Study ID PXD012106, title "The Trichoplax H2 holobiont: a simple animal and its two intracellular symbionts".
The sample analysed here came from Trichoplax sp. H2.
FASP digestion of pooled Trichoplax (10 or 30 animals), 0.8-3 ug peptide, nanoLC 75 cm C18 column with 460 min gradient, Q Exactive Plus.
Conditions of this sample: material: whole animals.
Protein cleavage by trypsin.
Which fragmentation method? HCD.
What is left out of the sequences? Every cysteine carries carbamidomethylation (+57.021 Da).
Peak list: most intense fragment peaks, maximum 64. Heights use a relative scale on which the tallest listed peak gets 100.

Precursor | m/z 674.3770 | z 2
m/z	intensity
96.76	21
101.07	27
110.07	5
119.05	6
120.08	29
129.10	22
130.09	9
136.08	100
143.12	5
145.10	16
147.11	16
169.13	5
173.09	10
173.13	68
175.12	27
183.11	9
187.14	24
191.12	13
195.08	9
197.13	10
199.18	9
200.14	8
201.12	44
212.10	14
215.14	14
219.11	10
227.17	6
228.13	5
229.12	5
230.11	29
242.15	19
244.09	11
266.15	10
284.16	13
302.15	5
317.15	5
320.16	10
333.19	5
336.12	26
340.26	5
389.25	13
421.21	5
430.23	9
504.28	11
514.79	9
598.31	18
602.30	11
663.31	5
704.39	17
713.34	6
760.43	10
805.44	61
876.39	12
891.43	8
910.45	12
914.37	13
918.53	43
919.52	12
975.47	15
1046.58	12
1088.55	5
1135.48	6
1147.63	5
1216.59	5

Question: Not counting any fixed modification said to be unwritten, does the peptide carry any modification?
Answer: None to report.

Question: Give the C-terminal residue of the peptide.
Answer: It is arginine (R).

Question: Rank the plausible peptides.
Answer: {"ISTQLTSLDTIR": "confident, 99%"}

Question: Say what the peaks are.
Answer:
101.07  immonium Q
173.13  a2
175.12  y1
183.11  b2-H2O
201.12  b2
284.16  b3-H2O
317.15  internal STQ
389.25  y3
430.23  b4
504.28  y4
514.79  y9-H2O^2
704.39  y6
805.44  y7
918.53  y8
1046.58  y9
1147.63  y10

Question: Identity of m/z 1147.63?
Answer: That peak, m/z 1147.63, is y10: the last 10 residues (TQLTSLDTIR), charge 1+.

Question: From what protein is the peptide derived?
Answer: Prominin-1 (TRIADDRAFT_58607, B3S359, Trichoplax adhaerens), residues 395 to 406.